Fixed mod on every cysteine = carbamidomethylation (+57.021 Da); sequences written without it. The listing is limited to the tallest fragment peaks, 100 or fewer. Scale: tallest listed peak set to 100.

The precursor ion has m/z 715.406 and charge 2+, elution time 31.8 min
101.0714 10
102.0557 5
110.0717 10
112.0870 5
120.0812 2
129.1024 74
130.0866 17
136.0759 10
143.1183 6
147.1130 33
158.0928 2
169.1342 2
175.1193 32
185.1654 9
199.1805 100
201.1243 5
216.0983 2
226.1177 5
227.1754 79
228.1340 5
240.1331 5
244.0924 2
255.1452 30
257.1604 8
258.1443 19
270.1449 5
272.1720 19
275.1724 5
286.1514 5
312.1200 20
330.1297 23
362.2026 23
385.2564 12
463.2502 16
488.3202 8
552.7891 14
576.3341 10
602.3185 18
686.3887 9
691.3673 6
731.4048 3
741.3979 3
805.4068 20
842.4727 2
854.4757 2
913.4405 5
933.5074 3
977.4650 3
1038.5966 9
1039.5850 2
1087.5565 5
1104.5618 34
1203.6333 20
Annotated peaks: Q immonium = 101.07; y1-18 = 129.10; y1-17 = 130.09; y1 = 147.11; a2 = 199.18; internal SQ = 216.10; b2 = 227.18; y2-18 = 257.16; y2-17 = 258.14; y2 = 275.17; y3 = 362.20; y4 = 463.25; y10^2+ = 552.79; y5 = 576.33; y11^2+ = 602.32; y6 = 691.37; y7 = 805.41; b8 = 854.48; y8 = 933.51; y10-17 = 1087.56; y10 = 1104.56; y11 = 1203.63
Call: LLVGNKNDLTSQK (confidence 99%)
Molecular formula: C61H108N18O21
Theoretical neutral mass: 1428.7936 Da
Intensity explained: 66%
Bond coverage: 10 of 12
Source protein: Ras-related protein RABD2b (RABD2B, Q9FPJ4)
Protein positions: 117-129
Observed mass: 1428.797 Da

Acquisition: The analysed material came from Arabidopsis thaliana. Enzyme used for proteolysis: trypsin. Spectra were acquired on Q Exactive.